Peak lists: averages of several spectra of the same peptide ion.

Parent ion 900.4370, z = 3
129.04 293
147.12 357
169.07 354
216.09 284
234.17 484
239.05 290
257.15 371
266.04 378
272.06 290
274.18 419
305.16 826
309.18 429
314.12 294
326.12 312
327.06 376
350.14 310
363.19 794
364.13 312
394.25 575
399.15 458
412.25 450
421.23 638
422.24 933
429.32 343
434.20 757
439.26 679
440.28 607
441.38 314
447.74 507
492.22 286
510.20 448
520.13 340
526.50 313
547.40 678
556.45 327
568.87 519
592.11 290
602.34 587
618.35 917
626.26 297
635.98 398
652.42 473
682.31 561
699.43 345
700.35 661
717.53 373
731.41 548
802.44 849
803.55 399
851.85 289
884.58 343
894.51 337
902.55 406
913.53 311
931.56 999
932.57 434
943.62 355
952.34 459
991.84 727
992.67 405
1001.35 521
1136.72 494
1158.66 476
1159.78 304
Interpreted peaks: y9 at 931.56 | y6 at 618.35 | y8 at 802.44 | y3 at 305.16 | y4 at 434.20 | b4-H3PO4 at 439.26 | y5 at 547.40 | b5 at 700.35 | b5-H3PO4 at 602.34 | b5-H2O at 682.31 | y7 at 731.41 | y2 at 234.17 | y11 at 1158.66 | y19^2+ at 952.34 | y9 M+1 at 932.57 | y8 M+1 at 803.55 | y14^2+ at 717.53 | b2 at 257.15 | y1 at 147.12 | b3-H3PO4 at 326.12 | y11 M+1 at 1159.78 | y1-H2O or b2^2+ at 129.04 | b2-H2O at 239.05 | y2-H2O at 216.09
Proposed sequence: QQS(ph)IYPPPAFGSSTNLEALALEASK
Confidence: 75%
Lower-ranked matches: QQSIYPPPAFGS(ph)STNLEALALEASK (10%); QQSIYPPPAFGSS(ph)TNLEALALEASK (10%)

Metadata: Taxonomy: Zea mays. Peptides were fragmented with HCD. Fragment masses are of low resolution, good to about 0.5 m/z.